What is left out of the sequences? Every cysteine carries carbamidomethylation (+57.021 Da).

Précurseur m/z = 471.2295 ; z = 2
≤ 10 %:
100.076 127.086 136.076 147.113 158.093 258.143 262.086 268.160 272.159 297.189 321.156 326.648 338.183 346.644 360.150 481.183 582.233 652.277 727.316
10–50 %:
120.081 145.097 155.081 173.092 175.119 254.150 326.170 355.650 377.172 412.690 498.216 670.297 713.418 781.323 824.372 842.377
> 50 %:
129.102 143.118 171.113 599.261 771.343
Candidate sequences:
- VATATCYR: 99%
Molecular formula: C39H64N12O13S; Bond coverage: 7 of 7; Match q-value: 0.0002; Source protein: LOW QUALITY PROTEIN: complement factor I (cfi, A0ABM3EF61); Observed mass: 940.444 Da
Peak identities:
136.076,immonium Y
143.118,a2
145.097,int. AT-CO
155.081,int. AT-H2O
158.093,y1-NH3
171.113,b2
173.092,int. AT
175.119,y1
254.150,b3-H2O
262.086,int. TC
272.159,b3
321.156,y2-NH3
326.648,y5-H2O 2+
338.183,y2
377.172,y6-H2O 2+
412.690,y7-H2O 2+
481.183,y3-NH3
498.216,y3
582.233,y4-NH3
599.261,y4
652.277,y5-H2O
670.297,y5
771.343,y6
824.372,y7-H2O
842.377,y7

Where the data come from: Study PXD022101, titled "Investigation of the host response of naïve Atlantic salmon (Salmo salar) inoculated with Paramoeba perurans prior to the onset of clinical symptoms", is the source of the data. The sample analysed here came from Salmo salar. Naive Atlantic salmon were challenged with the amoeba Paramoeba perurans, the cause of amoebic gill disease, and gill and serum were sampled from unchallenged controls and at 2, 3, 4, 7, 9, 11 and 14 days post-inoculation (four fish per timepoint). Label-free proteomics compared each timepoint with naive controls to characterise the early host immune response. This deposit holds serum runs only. Conditions of this sample: material: blood serum. enzyme=trypsin. The instrument in this experiment was Q Exactive; ions were fragmented by HCD.